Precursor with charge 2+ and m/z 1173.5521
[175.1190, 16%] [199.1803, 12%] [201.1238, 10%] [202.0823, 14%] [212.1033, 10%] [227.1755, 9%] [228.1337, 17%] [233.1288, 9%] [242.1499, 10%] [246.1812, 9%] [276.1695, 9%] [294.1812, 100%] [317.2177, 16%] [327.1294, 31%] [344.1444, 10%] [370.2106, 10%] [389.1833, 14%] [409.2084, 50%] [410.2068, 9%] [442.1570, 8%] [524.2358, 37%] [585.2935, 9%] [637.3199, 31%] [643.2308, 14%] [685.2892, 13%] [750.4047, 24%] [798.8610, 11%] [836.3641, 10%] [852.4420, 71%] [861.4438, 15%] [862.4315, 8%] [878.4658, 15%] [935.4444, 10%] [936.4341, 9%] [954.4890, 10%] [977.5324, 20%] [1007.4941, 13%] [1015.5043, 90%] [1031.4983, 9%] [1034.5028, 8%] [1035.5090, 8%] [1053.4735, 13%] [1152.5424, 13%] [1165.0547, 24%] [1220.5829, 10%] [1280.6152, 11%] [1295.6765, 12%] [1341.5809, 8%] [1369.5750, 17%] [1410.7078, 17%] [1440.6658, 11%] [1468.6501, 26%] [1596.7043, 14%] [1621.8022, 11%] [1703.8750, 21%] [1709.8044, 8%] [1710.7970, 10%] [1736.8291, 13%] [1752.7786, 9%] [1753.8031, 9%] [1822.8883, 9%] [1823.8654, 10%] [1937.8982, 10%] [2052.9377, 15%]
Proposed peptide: NSDPNDPNREMVVQLLDDFK (prob. 99%)
Modifications: none
Molecular formula: C99H156N28O36S
Matched intensity: 71%
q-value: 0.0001
Protein match: SRSF protein kinase 1 (SRPK1, Q96SB4)
Protein positions: 133-152
Organism: Homo sapiens
Ion assignments: 294.1812 -> y2, 1015.5043 -> y17 2+, 852.4420 -> y14 2+, 409.2084 -> y3, 524.2358 -> y4, 637.3199 -> y5, 327.1294 -> DPN internal, 1468.6501 -> b13, 750.4047 -> y6, 1165.0547 -> precursor-NH3 2+, 1703.8750 -> y14, 977.5324 -> y8, 1369.5750 -> b12, 228.1337 -> VQ internal, 2052.9377 -> b18, 878.4658 -> y7, 861.4438 -> y7-NH3, 202.0823 -> b2, 643.2308 -> b6, 1596.7043 -> b14, 685.2892 -> b12 2+, 199.1803 -> LL-CO internal, 798.8610 -> b14 2+, 242.1499 -> QL internal, 344.1444 -> LDD internal, 1937.8982 -> b17, 1710.7970 -> b15 13C, 212.1033 -> PN internal, 1822.8883 -> b16, 276.1695 -> y2-H2O, 227.1755 -> LL internal, 1709.8044 -> b15, 442.1570 -> DPND internal, 1341.5809 -> a12

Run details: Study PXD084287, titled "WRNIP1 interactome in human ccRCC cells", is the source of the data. The analysed material came from Homo sapiens. Experimental condition: strain: 786-O; material: cell lysate immunoprecipitate; health: clear cell renal cell carcinoma; treatment: MG132; time: 6 h; extract: anti-WRNIP1 immunoprecipitation. Peptides were produced with trypsin as the protease. Instrument: Q Exactive HF (fragmentation by HCD).